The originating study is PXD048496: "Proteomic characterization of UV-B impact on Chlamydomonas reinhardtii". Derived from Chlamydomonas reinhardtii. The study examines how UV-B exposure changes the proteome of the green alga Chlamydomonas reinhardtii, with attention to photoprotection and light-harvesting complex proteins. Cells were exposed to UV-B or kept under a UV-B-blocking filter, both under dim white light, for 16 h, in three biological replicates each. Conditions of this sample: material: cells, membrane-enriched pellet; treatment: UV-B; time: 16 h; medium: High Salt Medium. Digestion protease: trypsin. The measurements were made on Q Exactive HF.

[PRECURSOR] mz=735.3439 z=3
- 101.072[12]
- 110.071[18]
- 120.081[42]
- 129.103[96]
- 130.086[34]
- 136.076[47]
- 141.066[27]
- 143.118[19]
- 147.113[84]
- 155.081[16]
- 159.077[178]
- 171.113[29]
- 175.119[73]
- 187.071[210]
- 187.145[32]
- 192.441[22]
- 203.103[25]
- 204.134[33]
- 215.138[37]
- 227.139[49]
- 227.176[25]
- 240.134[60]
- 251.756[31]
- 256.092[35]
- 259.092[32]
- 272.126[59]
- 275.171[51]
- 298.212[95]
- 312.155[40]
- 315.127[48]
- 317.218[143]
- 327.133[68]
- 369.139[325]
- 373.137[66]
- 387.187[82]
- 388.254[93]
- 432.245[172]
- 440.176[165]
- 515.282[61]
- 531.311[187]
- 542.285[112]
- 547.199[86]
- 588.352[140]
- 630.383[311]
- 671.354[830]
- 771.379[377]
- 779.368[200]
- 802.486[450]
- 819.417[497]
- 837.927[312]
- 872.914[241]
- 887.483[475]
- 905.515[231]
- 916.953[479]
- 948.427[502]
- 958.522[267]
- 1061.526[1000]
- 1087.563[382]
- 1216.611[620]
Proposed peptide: DAGESAAEEKEEAQEVVDGLK (99%)
Explained intensity: 32%
Cleavages seen: 11 of 20
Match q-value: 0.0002
From protein: GDT1 family protein (CHLRE_02g084350v5, A0A2K3E0S4)
Protein positions: 132-152
Measured neutral mass: 2203.010 Da
Labelled peaks:
1216.611  y11
887.483  y8
1087.563  y10
630.383  y6
958.522  y9
187.071  b2
531.311  y5
159.077  a2
432.245  y4
317.218  y3
129.103  y1-H2O
147.113  y1
387.187  int. EEK
373.137  b4
272.126  int. AAE
130.086  y1-NH3
101.072  Imm-Q